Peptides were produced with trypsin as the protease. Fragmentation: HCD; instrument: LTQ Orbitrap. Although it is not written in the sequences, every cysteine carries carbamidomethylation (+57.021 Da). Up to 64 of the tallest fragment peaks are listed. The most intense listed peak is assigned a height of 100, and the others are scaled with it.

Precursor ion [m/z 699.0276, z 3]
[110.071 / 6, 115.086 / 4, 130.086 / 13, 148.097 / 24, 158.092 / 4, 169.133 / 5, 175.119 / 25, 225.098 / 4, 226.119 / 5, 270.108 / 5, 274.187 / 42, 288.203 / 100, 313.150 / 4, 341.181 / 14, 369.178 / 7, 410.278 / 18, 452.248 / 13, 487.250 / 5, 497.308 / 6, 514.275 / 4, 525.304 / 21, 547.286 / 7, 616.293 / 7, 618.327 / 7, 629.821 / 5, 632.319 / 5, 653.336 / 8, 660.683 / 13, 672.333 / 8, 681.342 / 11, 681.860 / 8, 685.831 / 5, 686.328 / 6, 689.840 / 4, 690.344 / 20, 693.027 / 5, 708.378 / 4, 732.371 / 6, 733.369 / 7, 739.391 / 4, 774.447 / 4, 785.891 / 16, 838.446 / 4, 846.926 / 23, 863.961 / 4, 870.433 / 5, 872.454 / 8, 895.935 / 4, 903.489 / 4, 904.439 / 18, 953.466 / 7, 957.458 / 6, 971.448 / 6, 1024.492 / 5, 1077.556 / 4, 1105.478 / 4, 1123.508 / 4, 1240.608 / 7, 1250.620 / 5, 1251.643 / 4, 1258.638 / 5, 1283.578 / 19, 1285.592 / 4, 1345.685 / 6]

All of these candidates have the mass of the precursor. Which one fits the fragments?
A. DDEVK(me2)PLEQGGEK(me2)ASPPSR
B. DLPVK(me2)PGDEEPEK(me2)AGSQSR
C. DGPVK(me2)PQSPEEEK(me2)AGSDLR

It's C: DGPVK(me2)PQSPEEEK(me2)AGSDLR. The b and y ions that match come to 1 for A, 1 for B and 17 for C.

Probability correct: 90%
Labelled peaks:
158.092 → y1-NH3
175.119 → y1
226.119 → int(PQ)
270.108 → b3
288.203 → y2
313.150 → int(PQS)
341.181 → a4
369.178 → b4
410.278 → int(GPVK(me2))
452.248 → y8^2
497.308 → a5
525.304 → b5
547.286 → y5
618.327 → y6
629.821 → y11^2
660.683 → y18^3
693.027 → p-H2O^3
739.391 → b13^2
774.447 → y7
785.891 → y14^2
846.926 → b16^2
863.961 → y15^2
895.935 → b17-NH3^2
903.489 → y8
904.439 → b17^2
1240.608 → y11-H2O
1258.638 → y11